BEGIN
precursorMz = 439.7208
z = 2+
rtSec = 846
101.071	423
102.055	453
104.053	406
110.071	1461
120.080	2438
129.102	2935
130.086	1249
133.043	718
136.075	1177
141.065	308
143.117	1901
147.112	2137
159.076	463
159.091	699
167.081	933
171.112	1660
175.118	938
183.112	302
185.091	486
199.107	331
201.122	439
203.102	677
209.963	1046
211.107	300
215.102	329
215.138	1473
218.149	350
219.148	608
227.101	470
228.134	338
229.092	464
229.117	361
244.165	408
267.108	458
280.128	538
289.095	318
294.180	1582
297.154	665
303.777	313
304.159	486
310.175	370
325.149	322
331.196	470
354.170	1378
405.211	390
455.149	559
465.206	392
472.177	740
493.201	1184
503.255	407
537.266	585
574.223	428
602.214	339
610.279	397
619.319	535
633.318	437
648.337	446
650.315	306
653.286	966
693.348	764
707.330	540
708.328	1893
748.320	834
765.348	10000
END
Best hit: IGGNNEFK
Estimated confidence: 99%
Modifications: none | Chemical formula: C38H59N11O13 | Error: -2.7 ppm | Bonds covered: 6 of 7 | Order not shown by the fragments: N5-E6
Identified fragments:
102.055,immonium E
120.080,immonium F
129.102,y1-H2O
130.086,y1-NH3
143.117,a2
147.112,y1
171.112,b2
228.134,b3
229.092,internal-NN
294.180,y2
325.149,b4-NH3
405.211,y3-H2O
537.266,y4
708.328,y6
748.320,y7-NH3
765.348,y7

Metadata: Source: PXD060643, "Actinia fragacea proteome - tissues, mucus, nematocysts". The sample was obtained from Actinia fragacea. Conditions of this sample: extract: SDT buffer protein extract, trypsin digest. Proteolytic enzyme: trypsin. Instrument used: Q Exactive HF. Fragmentation used: HCD.